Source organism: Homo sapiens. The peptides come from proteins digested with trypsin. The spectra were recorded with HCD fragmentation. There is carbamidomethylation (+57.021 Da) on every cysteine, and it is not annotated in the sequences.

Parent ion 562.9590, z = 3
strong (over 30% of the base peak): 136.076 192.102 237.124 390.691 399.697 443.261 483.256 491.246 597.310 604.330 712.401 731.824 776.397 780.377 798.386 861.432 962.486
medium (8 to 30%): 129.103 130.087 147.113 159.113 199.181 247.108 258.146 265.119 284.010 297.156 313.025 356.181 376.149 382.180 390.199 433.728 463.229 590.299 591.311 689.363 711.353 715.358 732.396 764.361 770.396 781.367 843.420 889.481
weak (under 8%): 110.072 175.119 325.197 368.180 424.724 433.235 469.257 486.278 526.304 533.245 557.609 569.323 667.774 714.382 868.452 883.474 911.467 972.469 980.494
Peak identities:
mz,ion
776.397,y7
443.261,y4
491.246,b10-NH3^2
798.386,b8
712.401,y7-CH4SO
597.310,b6
390.691,b8-H2O^2
399.697,b8^2
780.377,b8-H2O
711.353,b7
590.299,y5
129.103,y1-H2O
889.481,y8
689.363,y6
147.113,y1
356.181,b7^2
297.156,internal PAQ
258.146,y2-NH3
770.396,a8
130.087,y1-NH3
469.257,b5
911.467,b9
325.197,b3
883.474,a9
980.494,b10-H2O
Best match: RPASGQNSISVM(ox)PAQK (prob. 99%)
Mods: oxidation on M12
Molecular formula: C69H119N23O24S
Intensity explained: 51%
Protein match: Serine/threonine-protein kinase Nek1 (NEK1, Q96PY6)
Protein's organism: Homo sapiens
Observed mass: 1685.855 Da
Residues the ladder does not order: R1-A3, S4-G5, P13-Q15